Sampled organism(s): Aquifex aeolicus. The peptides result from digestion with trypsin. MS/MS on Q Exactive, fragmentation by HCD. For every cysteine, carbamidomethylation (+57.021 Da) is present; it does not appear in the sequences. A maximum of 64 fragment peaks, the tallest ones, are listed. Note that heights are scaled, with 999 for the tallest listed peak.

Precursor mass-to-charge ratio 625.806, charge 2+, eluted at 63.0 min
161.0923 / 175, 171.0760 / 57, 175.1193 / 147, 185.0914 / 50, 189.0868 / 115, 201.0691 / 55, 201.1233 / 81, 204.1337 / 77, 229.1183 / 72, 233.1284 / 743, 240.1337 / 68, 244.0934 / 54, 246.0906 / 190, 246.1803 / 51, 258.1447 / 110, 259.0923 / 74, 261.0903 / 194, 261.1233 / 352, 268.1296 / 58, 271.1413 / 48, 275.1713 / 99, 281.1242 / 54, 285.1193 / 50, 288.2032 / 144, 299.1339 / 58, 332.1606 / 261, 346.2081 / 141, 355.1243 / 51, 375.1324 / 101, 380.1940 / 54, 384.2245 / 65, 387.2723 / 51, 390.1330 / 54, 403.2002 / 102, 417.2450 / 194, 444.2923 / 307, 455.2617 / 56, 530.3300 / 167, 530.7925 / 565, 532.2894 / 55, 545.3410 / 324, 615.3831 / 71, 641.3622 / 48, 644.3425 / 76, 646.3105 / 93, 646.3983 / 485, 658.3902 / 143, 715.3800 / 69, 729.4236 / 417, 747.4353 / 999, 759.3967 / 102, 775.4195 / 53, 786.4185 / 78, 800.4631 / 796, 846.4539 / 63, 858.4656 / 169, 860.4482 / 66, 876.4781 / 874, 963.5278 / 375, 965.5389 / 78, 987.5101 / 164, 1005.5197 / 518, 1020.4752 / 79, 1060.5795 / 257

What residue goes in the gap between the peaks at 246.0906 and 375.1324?
Difference 129.0418, in line with glutamate (E) (residue mass 129.0426).

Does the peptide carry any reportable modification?
No, nothing to report.

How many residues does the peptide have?
Length: 12 residues.

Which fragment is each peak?
m/z 175.1193: y1
m/z 240.1337: internal TGV-H2O
m/z 246.0906: b3
m/z 258.1447: internal TGV
m/z 259.0923: internal EE
m/z 261.0903: internal ME
m/z 288.2032: y2
m/z 375.1324: b4
m/z 387.2723: y3
m/z 390.1330: internal MEE
m/z 444.2923: y4
m/z 545.3410: y5
m/z 729.4236: y7-H2O
m/z 747.4353: y7
m/z 858.4656: y8-H2O
m/z 876.4781: y8
m/z 987.5101: y9-H2O
m/z 1005.5197: y9

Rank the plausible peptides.
GGMEETTTGVIR
Est. probability: 99%